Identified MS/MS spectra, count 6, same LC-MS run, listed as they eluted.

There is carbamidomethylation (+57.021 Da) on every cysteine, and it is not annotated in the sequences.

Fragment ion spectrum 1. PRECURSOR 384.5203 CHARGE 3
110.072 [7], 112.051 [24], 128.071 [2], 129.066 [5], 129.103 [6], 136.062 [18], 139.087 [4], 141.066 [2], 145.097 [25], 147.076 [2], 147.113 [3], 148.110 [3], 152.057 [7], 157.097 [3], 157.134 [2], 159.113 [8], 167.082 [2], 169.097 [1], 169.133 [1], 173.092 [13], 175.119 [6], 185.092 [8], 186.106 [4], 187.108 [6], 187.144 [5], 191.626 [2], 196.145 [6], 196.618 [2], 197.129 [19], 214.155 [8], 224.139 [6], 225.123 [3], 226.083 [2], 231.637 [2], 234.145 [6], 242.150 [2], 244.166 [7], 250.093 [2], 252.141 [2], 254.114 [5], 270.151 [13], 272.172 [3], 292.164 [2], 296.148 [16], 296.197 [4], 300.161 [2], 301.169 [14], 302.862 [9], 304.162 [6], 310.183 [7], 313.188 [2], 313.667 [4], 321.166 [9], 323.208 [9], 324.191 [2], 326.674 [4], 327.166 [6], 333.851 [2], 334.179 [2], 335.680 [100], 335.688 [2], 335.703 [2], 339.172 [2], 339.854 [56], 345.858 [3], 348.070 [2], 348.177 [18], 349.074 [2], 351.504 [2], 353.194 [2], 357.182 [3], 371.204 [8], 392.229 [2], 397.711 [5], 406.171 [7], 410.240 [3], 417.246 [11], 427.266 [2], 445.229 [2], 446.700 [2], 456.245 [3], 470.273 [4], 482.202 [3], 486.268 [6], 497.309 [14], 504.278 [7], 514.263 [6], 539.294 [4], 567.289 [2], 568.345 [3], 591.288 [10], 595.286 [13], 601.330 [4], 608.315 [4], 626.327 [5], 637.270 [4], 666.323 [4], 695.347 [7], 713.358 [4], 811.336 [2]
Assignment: QLVSSS(+79.97)VHSK 0.98
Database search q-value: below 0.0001
Taxon: Homo sapiens
Matched peaks:
270.151,y5-H3PO4++
323.208,b3-H2O
214.155,a2
371.204,y3
110.072,immonium H
406.171,y7++
224.139,b2-H2O
234.145,y2
129.103,y1-H2O
626.327,y6-H3PO4
470.273,y4
713.358,y7-H3PO4
539.294,y5-H3PO4
186.106,y3++
637.270,y5
313.667,y6-H3PO4++
147.113,y1
225.123,b2-NH3
357.182,y7-H3PO4++
410.240,b4-H2O
811.336,y7
353.194,y3-H2O
324.191,b3-NH3
242.150,b2
446.700,y8-H2O++

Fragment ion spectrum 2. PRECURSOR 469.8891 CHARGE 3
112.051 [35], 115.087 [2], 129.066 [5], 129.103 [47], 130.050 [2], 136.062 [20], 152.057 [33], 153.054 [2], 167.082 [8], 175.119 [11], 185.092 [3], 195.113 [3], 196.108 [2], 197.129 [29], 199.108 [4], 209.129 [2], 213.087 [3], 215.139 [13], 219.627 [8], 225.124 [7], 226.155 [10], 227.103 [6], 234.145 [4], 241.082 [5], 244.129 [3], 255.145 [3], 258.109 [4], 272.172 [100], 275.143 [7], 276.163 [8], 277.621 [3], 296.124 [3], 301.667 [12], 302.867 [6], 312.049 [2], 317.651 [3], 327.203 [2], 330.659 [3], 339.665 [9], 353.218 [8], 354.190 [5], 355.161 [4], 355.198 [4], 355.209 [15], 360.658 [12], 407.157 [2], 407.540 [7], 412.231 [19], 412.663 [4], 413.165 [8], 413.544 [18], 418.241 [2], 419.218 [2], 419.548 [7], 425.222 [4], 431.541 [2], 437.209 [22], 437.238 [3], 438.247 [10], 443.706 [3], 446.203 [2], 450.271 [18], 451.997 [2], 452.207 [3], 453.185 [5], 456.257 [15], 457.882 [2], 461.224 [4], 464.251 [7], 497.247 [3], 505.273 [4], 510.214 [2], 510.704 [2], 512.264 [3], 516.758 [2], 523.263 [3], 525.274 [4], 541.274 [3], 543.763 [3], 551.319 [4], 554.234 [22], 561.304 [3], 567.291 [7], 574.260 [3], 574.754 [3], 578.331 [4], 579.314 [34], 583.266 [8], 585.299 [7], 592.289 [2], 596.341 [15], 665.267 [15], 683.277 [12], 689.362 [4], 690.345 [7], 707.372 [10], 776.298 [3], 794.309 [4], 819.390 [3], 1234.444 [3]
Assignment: ELKPEQETT(+79.97)PR 0.99
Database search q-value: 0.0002
Taxon: Homo sapiens
Matched peaks:
272.172,y2
579.314,b5-H2O
554.234,y4
450.271,b4-H2O
665.267,y5-H2O
456.257,y4-H3PO4
355.209,y3-H3PO4
215.139,a2
683.277,y5
175.119,y1
707.372,b6-H2O
583.266,y9++
353.218,b3-H2O
585.299,y5-H3PO4
225.124,b2-H2O
354.190,b6-H2O++
453.185,y3
355.198,int. KPE
355.161,int. PEQ
794.309,y6-NH3
277.621,y4++
574.260,y9-H2O++
574.754,y9-NH3++
255.145,y2-NH3
510.704,y8-NH3++
510.214,y8-H2O++

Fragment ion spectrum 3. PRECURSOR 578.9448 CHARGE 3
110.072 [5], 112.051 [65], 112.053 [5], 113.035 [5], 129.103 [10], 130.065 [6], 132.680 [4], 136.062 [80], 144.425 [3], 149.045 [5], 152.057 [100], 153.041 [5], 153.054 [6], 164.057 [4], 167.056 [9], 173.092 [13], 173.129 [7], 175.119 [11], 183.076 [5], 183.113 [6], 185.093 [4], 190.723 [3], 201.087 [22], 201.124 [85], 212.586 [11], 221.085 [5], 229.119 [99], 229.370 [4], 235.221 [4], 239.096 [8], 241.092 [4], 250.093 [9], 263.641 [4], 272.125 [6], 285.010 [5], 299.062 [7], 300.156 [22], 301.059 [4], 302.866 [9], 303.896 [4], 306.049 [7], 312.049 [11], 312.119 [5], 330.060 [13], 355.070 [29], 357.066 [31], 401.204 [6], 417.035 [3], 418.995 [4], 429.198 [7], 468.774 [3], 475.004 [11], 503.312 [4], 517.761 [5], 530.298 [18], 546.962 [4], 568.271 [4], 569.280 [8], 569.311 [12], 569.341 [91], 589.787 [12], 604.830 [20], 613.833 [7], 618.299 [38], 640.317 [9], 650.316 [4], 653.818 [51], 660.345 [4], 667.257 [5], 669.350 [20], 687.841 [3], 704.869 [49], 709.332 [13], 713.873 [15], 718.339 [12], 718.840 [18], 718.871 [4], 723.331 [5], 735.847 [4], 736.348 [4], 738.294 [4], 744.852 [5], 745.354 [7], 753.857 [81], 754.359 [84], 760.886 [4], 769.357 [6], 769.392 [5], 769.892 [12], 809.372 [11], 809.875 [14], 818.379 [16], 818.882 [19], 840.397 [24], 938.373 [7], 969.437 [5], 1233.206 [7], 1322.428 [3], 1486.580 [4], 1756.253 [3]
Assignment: VEAEAGGSGART(+79.97)PPLSR 0.98
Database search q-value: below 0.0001
Taxon: Homo sapiens
Matched peaks:
229.119,b2
569.341,y5
201.124,a2
754.359,y15++ iso1
753.857,y15++
653.818,y13++
704.869,y15-H3PO4++
618.299,y12++
300.156,b3
201.087,int. EA
604.830,y13-H3PO4++
669.350,y14-H3PO4++
818.882,y16++ iso1
718.840,y14++ iso1
818.379,y16++
809.875,y16-H2O++ iso1
709.332,y14-H2O++
173.092,int. EA-CO
569.311,y12-H3PO4++
589.787,y11++
718.339,y14++
809.372,y16-H2O++
175.119,y1
429.198,b4
745.354,y15-H2O++ iso1
272.125,int. AEA
401.204,a4
517.761,y9++
183.076,int. EA-H2O
769.392,y16-H3PO4++
744.852,y15-H2O++
468.774,y9-H3PO4++

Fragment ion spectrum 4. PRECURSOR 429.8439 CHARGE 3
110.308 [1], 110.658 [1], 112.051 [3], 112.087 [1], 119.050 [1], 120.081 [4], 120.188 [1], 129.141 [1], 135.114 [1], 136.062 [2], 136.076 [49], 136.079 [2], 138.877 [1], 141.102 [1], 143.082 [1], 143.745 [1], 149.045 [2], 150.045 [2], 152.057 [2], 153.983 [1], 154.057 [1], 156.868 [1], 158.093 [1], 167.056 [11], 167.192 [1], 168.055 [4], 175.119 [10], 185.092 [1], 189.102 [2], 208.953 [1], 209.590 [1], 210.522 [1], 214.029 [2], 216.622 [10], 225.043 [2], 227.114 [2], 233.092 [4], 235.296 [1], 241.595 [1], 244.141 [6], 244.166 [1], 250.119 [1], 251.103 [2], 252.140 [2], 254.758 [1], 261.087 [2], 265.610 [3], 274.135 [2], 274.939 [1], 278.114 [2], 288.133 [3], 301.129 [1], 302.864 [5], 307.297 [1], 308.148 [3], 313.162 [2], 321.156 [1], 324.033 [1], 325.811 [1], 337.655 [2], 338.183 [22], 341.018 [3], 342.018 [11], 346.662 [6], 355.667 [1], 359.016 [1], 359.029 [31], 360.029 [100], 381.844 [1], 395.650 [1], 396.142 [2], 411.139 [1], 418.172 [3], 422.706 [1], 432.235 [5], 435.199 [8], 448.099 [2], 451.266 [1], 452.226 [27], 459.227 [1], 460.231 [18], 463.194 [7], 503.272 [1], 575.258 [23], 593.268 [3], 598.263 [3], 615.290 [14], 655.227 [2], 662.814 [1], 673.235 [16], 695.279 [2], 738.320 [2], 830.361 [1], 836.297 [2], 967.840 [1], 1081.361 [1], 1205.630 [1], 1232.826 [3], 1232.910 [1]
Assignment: SRS(+79.97)FDYNYR 0.98
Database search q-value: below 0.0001
Taxon: Homo sapiens
Matched peaks:
136.076,immonium Y
452.226,y3
575.258,b5-H3PO4
338.183,y2
460.231,b4-H3PO4
673.235,b5
615.290,y4
175.119,y1
435.199,y3-NH3
244.141,b2
120.081,immonium F
308.148,y4++
288.133,b5-H3PO4++
598.263,y4-NH3
278.114,int. YN
227.114,b2-NH3
313.162,b3-H3PO4
738.320,b6-H3PO4
655.227,b5-H2O
836.297,b6
112.087,immonium R-NH3
250.119,int. YN-CO
321.156,y2-NH3
158.093,y1-NH3
411.139,b3

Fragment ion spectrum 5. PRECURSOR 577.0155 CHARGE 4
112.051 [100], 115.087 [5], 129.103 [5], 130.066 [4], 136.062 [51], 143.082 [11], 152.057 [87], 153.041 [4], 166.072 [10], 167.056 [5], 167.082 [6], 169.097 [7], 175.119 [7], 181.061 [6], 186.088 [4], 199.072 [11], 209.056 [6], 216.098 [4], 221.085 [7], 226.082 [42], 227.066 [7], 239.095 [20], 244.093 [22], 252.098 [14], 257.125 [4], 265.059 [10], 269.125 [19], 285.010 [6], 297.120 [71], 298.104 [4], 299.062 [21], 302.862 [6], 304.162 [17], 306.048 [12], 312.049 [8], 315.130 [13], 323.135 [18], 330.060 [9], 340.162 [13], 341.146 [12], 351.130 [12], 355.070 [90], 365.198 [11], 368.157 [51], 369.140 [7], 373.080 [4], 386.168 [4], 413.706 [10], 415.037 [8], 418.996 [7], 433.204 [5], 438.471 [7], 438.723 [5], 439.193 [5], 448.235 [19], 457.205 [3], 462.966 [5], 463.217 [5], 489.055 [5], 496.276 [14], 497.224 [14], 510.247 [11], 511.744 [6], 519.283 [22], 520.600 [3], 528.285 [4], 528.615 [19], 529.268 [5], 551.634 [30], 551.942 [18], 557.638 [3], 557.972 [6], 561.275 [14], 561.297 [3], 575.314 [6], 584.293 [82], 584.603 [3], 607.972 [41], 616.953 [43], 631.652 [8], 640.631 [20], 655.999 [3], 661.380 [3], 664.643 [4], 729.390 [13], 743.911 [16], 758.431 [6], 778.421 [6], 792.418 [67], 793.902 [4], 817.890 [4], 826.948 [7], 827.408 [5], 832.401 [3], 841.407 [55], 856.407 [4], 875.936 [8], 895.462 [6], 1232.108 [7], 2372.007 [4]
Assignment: ENAAAPS(+79.97)PVRAPAPS(+79.97)PAKEER 0.99
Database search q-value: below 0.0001
Taxon: Homo sapiens
Matched peaks:
297.120,b3-H2O
368.157,b4-H2O
616.953,y16+++
226.082,b2-H2O
244.093,b2
640.631,y17+++
448.235,y8-H3PO4++
304.162,y2
743.911,y14-H3PO4++
497.224,y8++
729.390,y6
315.130,b3
365.198,y6++
875.936,y16-H3PO4++
369.140,b4-NH3
175.119,y1
227.066,b2-NH3
895.462,y8-H3PO4
827.408,y15-H3PO4++
433.204,y3
439.193,b5-H2O
386.168,b4
298.104,b3-NH3
216.098,a2
257.125,int. NAA
584.603,y15+++
561.297,y4
457.205,b5

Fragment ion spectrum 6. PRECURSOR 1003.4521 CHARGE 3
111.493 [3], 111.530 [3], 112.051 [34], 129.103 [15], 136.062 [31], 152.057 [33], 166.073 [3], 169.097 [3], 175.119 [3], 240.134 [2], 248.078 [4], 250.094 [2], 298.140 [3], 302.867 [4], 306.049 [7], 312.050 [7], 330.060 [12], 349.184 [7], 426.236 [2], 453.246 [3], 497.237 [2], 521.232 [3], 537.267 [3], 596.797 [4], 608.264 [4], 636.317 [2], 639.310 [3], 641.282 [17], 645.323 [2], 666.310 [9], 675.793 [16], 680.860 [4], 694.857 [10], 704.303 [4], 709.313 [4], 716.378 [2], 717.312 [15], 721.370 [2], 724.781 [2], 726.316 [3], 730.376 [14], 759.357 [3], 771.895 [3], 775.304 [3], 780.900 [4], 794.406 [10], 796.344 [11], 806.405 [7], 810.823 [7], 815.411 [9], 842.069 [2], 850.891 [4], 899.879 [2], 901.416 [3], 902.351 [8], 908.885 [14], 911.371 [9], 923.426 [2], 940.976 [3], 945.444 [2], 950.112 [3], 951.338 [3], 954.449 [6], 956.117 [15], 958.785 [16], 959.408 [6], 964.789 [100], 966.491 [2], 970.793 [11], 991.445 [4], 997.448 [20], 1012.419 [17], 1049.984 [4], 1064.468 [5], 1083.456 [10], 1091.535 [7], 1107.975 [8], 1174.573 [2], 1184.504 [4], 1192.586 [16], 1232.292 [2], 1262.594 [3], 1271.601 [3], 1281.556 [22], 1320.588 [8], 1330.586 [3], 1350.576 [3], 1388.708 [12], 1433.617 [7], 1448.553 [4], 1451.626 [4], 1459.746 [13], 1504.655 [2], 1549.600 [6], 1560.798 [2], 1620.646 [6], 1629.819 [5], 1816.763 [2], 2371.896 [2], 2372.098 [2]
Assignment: (-17.03)-QEKPAEKPAETPVATS(+79.97)PTATDSTSGDSSR 0.99
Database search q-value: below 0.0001
Taxon: Homo sapiens
Matched peaks:
1281.556,y13
997.448,parent-H2O+++
641.282,y13++
1012.419,y10
1192.586,b11
675.793,y14-H3PO4++
908.885,y18++
730.376,b14++
1459.746,b14
1388.708,b13
970.793,parent-H3PO4+++
796.344,y8
694.857,b13++
794.406,b7
1083.456,y11
666.310,b6
815.411,b16-H3PO4++
911.371,y9
1320.588,y26++
1107.975,y22++
1091.535,b10
349.184,y3
810.823,y16++
954.449,b18-H2O++
1620.646,y16
1549.600,y15
959.408,y19++
1629.819,b16-H3PO4
780.900,b15++
1448.553,y14
608.264,y6
1184.504,y12
709.313,y7
1451.626,y15-H3PO4
596.797,b11++
1350.576,y14-H3PO4
726.316,y15-H3PO4++
169.097,int. PA
771.895,b15-H2O++
175.119,y1
1271.601,y26-H3PO4++
775.304,y15++
298.140,int. PAE
521.232,y5
1330.586,b26++
537.267,b5
899.879,y18-H2O++
1174.573,b11-H2O
721.370,b14-H2O++
1816.763,y18
426.236,int. EKPA
724.781,y14++
923.426,y27+++
645.323,b12++
1560.798,b15
636.317,b12-H2O++

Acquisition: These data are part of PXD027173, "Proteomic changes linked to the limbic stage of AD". Organism(s): Homo sapiens. Conditions of this sample: material: brain tissue, entorhinal cortex; clinical group: Alzheimer's disease (Braak stage III-IV); extract: Fe(III)-IMAC phosphopeptide enrichment. The enzyme used for digestion was trypsin. Mass spectrometer: Q Exactive HF. Fragmentation method: HCD.